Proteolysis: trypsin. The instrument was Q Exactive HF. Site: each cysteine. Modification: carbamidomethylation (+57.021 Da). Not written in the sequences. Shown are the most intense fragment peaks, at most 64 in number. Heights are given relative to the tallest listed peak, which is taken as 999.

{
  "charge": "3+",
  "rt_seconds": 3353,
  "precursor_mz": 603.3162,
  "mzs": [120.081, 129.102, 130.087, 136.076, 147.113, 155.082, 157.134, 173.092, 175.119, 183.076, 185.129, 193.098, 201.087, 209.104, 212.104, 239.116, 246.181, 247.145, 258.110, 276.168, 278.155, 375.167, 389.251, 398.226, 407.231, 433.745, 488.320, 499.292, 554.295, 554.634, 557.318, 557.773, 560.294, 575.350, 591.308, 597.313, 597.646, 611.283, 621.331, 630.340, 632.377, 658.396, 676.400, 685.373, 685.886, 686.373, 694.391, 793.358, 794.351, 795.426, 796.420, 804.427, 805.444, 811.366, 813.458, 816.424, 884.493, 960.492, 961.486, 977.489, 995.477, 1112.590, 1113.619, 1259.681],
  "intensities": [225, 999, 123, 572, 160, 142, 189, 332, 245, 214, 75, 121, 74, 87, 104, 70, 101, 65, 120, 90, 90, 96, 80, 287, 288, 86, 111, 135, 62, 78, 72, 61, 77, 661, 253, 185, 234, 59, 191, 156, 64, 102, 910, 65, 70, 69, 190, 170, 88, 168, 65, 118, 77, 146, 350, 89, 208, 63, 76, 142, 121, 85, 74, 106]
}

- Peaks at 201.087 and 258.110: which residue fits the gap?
  Here the gap is 57.023, a match for glycine (G) with its residue mass of 57.021.

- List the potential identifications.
  EAGYKFDIAHTSVLTR (confidence 99%)

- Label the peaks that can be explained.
  120.08 is immonium F | 136.08 is immonium Y | 157.13 is int. IA-CO | 173.09 is a2 | 175.12 is y1 | 183.08 is b2-H2O | 185.13 is int. IA | 201.09 is b2 | 209.10 is int. AH | 239.12 is int. HT | 258.11 is b3 | 276.17 is y2 | 389.25 is y3 | 398.23 is y7-H2O++ | 407.23 is y7++ | 433.75 is y8-H2O++ | 488.32 is y4 | 499.29 is y9++ | 557.77 is b10-H2O++ | 575.35 is y5 | 597.31 is precursor-H2O+++ | 597.65 is precursor-NH3+++ | 621.33 is y11-H2O++ | 630.34 is y11++ | 658.40 is y6-H2O | 676.40 is y6 | 685.37 is y12-H2O++ | 685.89 is y12-NH3++ | 694.39 is y12++ | 793.36 is b7-H2O | 794.35 is b7-NH3 | 795.43 is y14-H2O++ | 796.42 is y7-NH3 | 804.43 is y14++ | 811.37 is b7 | 813.46 is y7 | 884.49 is y8 | 977.49 is b9-H2O | 995.48 is b9 | 1112.59 is y10 | 1259.68 is y11

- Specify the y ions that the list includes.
  y1, y2, y3, y4, y5, y6, y7, y8, y9, y10, y11, y12 and y14.

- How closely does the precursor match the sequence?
  With a calculated m/z of 603.3161, the error comes to +0.2 ppm.

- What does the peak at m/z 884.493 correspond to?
  That's y8 at m/z 884.493, in other words the last 8 residues (AHTSVLTR), charge 1+.